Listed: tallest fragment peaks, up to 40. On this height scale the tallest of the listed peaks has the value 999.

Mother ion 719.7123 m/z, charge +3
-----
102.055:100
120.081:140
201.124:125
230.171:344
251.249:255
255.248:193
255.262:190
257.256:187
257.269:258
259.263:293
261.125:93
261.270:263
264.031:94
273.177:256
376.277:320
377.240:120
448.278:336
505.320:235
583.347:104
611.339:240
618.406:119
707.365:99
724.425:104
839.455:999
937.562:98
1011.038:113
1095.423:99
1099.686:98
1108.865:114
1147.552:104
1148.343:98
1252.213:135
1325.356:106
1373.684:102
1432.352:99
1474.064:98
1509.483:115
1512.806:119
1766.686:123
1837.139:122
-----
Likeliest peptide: [TMT6plex]-FAYIDLENNDDLEK[TMT6plex]
Match confidence: high, 90%
Modifications: a TMT 6/10/11-plex tag on the N-terminus and a TMT 6/10/11-plex tag on K14 | Molecular formula: C91[13C]8H151N19[15N]2O32 | Calculated monoisotopic mass: 2156.1043 Da | Precursor error: +5.0 ppm | Explained intensity: 44% | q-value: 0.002 | Source protein: Nucleolin (MGAL_10B047439, A0A8B6EPX2) | Position in protein: 268-281 | Taxon: Mytilus galloprovincialis | Stretches of unproven order: L6-D11
Fragment assignments:
ion	m/z
Imm-E	102.055
Imm-F	120.081
tag ion	230.171
y1	376.277
b1	377.240
b2	448.278
y2	505.320
a3	583.347
b3	611.339
y3	618.406
b4	724.425
b5	839.455

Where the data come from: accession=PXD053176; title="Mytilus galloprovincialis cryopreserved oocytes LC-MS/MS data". The sample was sourced from Mytilus galloprovincialis. The sample: material: oocytes; multiplexed conditions: seawater control, DMSO 1.5 M, ethylene glycol 1.5 M, each cryoprotectant with flash freezing or monitored slow freezing; fraction: 3. Enzyme: trypsin. Run on LTQ Orbitrap Elite.